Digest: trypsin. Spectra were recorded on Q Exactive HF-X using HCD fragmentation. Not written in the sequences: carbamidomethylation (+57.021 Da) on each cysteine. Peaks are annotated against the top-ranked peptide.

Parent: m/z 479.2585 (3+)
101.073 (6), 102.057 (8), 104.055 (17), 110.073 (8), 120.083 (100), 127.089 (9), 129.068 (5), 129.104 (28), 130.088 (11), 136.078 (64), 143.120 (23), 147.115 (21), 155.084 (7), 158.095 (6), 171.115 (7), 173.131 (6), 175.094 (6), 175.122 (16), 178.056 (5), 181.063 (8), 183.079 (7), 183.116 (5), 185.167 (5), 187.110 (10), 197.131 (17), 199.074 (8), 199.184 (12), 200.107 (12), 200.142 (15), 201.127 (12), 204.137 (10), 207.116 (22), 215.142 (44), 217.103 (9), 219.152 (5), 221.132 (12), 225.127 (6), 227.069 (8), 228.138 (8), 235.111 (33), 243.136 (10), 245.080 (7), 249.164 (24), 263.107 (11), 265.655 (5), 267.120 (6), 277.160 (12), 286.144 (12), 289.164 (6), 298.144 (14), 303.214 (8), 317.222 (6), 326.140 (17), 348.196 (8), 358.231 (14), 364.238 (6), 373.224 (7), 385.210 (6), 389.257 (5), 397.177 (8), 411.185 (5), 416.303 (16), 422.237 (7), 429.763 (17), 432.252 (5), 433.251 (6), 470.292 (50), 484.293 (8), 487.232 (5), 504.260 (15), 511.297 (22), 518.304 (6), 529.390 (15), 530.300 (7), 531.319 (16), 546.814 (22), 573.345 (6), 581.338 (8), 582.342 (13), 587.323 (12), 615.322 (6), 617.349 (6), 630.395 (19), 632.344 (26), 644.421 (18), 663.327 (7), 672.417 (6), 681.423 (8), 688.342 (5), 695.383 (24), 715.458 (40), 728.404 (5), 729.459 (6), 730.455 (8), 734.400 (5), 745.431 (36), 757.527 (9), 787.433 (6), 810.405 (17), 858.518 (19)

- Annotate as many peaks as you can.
  102.057 a1, 129.104 y1-H2O, 130.088 y1-NH3, 136.078 Y immonium, 147.115 y1, 227.069 b2-H2O, 245.080 b2, 286.144 int(DVA), 326.140 b3-H2O, 348.196 int(AYL), 373.224 y6^2+, 389.257 y3, 397.177 b4-H2O, 429.763 y7^2+, 511.297 y8^2+, 518.304 y4, 546.814 y9^2+, 615.322 y5-NH3, 632.344 y5, 728.404 y6-NH3, 745.431 y6, 858.518 y7

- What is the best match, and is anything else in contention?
  EDVAYLLNENKK
ID confidence: 0.99
Alternative assignments: -

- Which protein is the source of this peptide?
  Gamma-glutamyl phosphate reductase (proA, A0A2X0QBY5, Brochothrix thermosphacta), residues 40 to 51.

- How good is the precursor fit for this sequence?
  The computed m/z is 479.2524; the error is therefore +12.7 ppm.

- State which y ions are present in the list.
  y1, y3, y4, y5, y6, y7, y8 and y9.